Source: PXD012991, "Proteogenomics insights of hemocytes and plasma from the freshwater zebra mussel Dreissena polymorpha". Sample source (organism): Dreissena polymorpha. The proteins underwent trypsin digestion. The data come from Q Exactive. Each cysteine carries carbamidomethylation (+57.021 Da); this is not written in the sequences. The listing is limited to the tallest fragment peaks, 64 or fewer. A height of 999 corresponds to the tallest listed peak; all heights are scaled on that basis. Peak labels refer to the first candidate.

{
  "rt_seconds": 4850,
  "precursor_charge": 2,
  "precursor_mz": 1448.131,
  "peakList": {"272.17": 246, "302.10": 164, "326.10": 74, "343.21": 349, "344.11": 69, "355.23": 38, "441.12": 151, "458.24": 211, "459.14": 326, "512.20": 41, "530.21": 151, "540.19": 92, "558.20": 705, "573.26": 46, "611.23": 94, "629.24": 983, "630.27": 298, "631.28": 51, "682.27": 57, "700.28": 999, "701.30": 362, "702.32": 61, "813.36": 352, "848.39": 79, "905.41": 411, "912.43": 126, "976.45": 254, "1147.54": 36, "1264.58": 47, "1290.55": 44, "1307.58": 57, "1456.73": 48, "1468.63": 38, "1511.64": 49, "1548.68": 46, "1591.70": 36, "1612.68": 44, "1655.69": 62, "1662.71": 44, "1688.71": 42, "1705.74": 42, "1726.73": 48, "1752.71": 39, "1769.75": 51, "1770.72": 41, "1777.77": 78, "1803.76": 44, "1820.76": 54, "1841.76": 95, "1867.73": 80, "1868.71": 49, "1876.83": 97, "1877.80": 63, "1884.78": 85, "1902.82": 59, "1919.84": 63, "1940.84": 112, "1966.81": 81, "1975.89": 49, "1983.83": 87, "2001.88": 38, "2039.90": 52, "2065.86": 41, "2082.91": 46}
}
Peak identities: none made
Candidates: unassigned
Precursor neutral mass: 2894.247 Da